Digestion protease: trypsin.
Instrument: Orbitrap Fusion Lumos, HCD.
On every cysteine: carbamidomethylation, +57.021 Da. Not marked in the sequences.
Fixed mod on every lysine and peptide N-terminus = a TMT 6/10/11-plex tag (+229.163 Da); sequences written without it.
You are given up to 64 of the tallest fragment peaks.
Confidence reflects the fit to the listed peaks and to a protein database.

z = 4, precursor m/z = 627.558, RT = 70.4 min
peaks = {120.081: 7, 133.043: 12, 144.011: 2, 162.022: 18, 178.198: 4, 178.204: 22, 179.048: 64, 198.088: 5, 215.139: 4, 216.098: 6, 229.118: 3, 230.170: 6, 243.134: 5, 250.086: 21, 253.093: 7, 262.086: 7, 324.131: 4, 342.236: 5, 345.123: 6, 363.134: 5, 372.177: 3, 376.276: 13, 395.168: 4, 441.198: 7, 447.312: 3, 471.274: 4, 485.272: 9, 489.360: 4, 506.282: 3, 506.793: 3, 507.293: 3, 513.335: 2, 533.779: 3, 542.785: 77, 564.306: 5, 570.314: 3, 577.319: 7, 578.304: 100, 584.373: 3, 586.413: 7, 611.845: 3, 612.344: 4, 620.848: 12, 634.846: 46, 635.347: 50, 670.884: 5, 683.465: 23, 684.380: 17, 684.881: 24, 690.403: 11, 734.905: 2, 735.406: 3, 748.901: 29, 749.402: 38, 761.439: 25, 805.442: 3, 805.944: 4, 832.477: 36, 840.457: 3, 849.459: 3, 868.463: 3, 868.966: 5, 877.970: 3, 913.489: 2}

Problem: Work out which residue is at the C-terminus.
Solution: That is cysteine (C).

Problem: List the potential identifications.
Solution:
- FEALAAHDALVELSGAM(ox)NTAAC (0.99)

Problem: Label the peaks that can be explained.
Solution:
* 578.304 = b(9)++
* 542.785 = b(8)++
* 179.048 = y(1)+
* 635.347 = b(10)++ iso1
* 634.846 = b(10)++
* 749.402 = b(12)++ iso1
* 832.477 = b(6)+
* 748.901 = b(12)++
* 761.439 = b(5)+
* 684.881 = b(11)++ iso1
* 250.086 = y(2)+
* 684.380 = b(11)++
* 133.043 = Imm-C(cam)
* 690.403 = b(4)+
* 485.272 = b(7)++
* 577.319 = b(3)+
* 262.086 = int(M(ox)N)
* 120.081 = Imm-F
* 253.093 = int(HD)
* 345.123 = int(M(ox)NT-H2O)
* 216.098 = int(NT)
* 230.170 = cleaved tag
* 868.966 = b(15)-H2O++ iso1
* 363.134 = int(M(ox)NT)
* 198.088 = int(NT-H2O)
* 243.134 = int(EL)
* 324.131 = int(AHD)
* 805.944 = b(13)++ iso1
* 395.168 = int(AAHD)
* 215.139 = int(EL-CO)
* 506.282 = b(2)+
* 868.463 = b(15)-H2O++
* 805.442 = b(13)++
* 533.779 = b(8)-H2O++
* 229.118 = int(VE)

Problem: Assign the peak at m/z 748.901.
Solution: The signal at m/z 748.901 corresponds to b(12)++, namely the first 12 residues (FEALAAHDALVE), charge 2+.

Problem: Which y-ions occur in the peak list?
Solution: y1 and y2.

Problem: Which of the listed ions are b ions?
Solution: b2, b3, b4, b5, b6, b7, b8, b9, b10, b11, b12 and b13.

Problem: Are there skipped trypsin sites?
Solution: Missed cleavages: none.